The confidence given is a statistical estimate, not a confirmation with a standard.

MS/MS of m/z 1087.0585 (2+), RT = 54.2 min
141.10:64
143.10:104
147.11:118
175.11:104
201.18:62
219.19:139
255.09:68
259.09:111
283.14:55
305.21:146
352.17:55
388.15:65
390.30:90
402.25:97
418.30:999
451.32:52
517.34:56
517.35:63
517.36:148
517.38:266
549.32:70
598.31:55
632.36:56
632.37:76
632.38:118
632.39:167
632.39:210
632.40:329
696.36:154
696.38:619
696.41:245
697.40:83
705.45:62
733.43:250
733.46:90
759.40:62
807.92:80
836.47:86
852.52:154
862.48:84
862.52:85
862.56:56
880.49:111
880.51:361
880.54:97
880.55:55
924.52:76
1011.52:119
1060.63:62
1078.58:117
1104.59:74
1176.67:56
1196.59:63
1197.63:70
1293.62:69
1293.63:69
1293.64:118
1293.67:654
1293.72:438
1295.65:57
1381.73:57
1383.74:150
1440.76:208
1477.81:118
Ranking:
1. (itraq8)-LVDTFPGQSIDFFGAVR (firm)
Elemental formula: C94[13C]7H153N24[15N]O28
Theoretical neutral mass: 2172.1522 Da
Cleavages seen: 10 of 16
Protein match: Ribulose bisphosphate carboxylase/oxygenase activase, chloroplastic (Ahy_B02g060813, A0A445AJD1)
Location: 325-341
Species: Arachis hypogaea
Neutral mass: 2172.102 Da
Annotation: 390.30 = a1, 402.25 = y4, 418.30 = b1, 517.36 = b2, 549.32 = y5, 632.39 = b3, 696.38 = y6, 733.43 = b4, 852.52 = a5, 880.51 = b5, 1011.52 = y9, 1078.58 = precursor-NH3²⁺, 1196.59 = y11, 1293.67 = y12, 1477.81 = b11

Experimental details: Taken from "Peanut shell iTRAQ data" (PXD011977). Taxon: Arachis hypogaea. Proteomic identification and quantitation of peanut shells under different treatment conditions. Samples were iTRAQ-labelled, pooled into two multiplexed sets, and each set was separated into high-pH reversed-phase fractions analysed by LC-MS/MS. Experimental condition: run type: fraction series; material: shell; extract: high-pH reversed-phase peptide fraction; itraq channels: mixed treatment conditions. The protein sample was treated with trypsin for digestion. Acquired on TripleTOF 5600.